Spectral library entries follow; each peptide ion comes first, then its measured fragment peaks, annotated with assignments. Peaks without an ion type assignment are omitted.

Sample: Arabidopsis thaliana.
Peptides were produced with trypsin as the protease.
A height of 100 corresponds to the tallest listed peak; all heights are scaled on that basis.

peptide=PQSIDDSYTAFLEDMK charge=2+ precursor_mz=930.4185
'147.112' '10' <y1+>
'173.128' '4' <internal SI-CO>
'198.123' '24' <a2+>
'201.122' '8' <internal SI>
'216.096' '7' <internal QS>
'226.118' '64' <b2+>
'278.152' '24' <y2+>
'295.137' '12' <b3-H2O+>
'313.150' '39' <b3+>
'358.159' '3' <internal LED>
'375.164' '2' <y3-H2O+>
'393.179' '17' <y3+>
'398.240' '3' <a4+>
'408.224' '12' <b4-H2O+>
'426.233' '8' <b4+>
'504.212' '4' <y4-H2O+>
'522.221' '16' <y4+>
'541.262' '26' <b5+>
'635.311' '22' <y5+>
'656.287' '14' <b6+>
'782.379' '29' <y6+>
'853.408' '20' <y7+>
'872.889' '9' <y15-H2O++>
'921.412' '30' <p-H2O++>
'954.459' '35' <y8+>
'989.419' '3' <b9-H2O+>
'1117.521' '17' <y9+>
'1204.549' '42' <y10+>
'1319.585' '38' <y11+>
'1434.604' '56' <y12+>
'1547.693' '34' <y13+>
'1582.695' '7' <b14+>
'1634.720' '100' <y14+>
Match confidence: 99%

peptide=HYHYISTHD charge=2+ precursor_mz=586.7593
'253.091' '6' <y2-H2O+>
'271.104' '41' <y2+>
'273.137' '62' <a2+>
'301.129' '100' <b2+>
'372.148' '6' <y3+>
'414.211' '14' <internal HYI>
'420.177' '28' <b3-H2O+>
'436.694' '13' <y7++>
'459.180' '17' <y4+>
'518.233' '6' <y8++>
'572.261' '16' <y5+>
'601.243' '7' <b4+>
'714.336' '4' <b5+>
'735.328' '29' <y6+>
'872.392' '59' <y7+>
'1035.437' '22' <y8+>
Match confidence: 99%

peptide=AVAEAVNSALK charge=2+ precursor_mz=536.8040
'143.118' '55' <a2+>
'147.112' '7' <y1+>
'171.112' '34' <b2+>
'173.092' '13' <internal AE-CO>
'201.088' '16' <internal AE>
'242.149' '11' <b3+>
'260.197' '5' <y2+>
'272.123' '13' <internal AEA>
'331.233' '2' <y3+>
'371.191' '3' <b4+>
'386.201' '1' <internal NSAL>
'418.265' '7' <y4+>
'532.308' '18' <y5+>
'631.380' '18' <y6+>
'702.413' '53' <y7+>
'813.446' '8' <y8-H2O+>
'831.458' '32' <y8+>
'902.494' '100' <y9+>
Match confidence: 99%

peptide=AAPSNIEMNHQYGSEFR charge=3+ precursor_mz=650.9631
'143.081' '7' <b2+>
'157.099' '11' <internal PS-CO>
'175.118' '11' <y1+>
'185.092' '11' <internal PS>
'202.082' '7' <internal SN>
'281.124' '6' <internal PSN-H2O>
'299.136' '16' <internal PSN>
'305.161' '4' <y2-NH3+>
'322.187' '26' <y2+>
'412.219' '8' <internal PSNI>
'434.699' '5' <y7-H2O++>
'512.238' '16' <y8++>
'541.262' '6' <internal PSNIE>
'569.260' '7' <y9++>
'595.282' '24' <y5+>
'603.604' '81' <y15+++>
'626.266' '5' <y10-NH3++>
'634.774' '12' <y10++>
'690.289' '8' <y11-H2O++>
'690.789' '12' <y11-NH3++>
'699.298' '34' <y11++>
'747.329' '6' <y12-NH3++>
'755.840' '26' <y12++>
'758.344' '50' <y6+>
'804.347' '15' <y13-NH3++>
'812.862' '42' <y13++>
'847.865' '29' <y14-NH3++>
'856.376' '100' <y14++>
'868.385' '3' <y7-H2O+>
'886.401' '30' <y7+>
'896.393' '15' <y15-NH3++>
'904.902' '56' <y15++>
'1023.458' '15' <y8+>
'1137.506' '17' <y9+>
'1268.548' '12' <y10+>
'1397.590' '17' <y11+>
Match confidence: 99%

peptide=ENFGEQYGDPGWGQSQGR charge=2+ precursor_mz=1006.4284
'175.119' '2' <y1+>
'187.071' '2' <internal GE>
'226.082' '3' <b2-H2O+>
'232.140' '4' <y2+>
'244.091' '5' <b2+>
'258.107' '2' <internal EQ>
'297.120' '2' <internal GEQ-H2O>
'315.127' '3' <internal GEQ>
'334.139' '4' <internal FGE>
'373.150' '6' <b3-H2O+>
'391.160' '2' <b3+>
'430.169' '5' <b4-H2O+>
'431.157' '1' <b4-NH3+>
'447.231' '5' <y4+>
'462.199' '3' <internal FGEQ>
'464.177' '2' <internal QYGD>
'559.209' '5' <b5-H2O+>
'575.289' '1' <y5+>
'577.224' '3' <b5+>
'615.288' '1' <y6-NH3+>
'632.310' '17' <y6+>
'688.258' '2' <b6-NH3+>
'818.388' '5' <y7+>
'850.337' '5' <b7-H2O+>
'868.352' '2' <b7+>
'875.409' '6' <y8+>
'955.438' '5' <y9-NH3+>
'972.461' '100' <y9+>
'1040.390' '1' <b9+>
'1087.484' '8' <y10+>
'1144.509' '26' <y11+>
'1307.574' '21' <y12+>
'1435.630' '9' <y13+>
Match confidence: 99%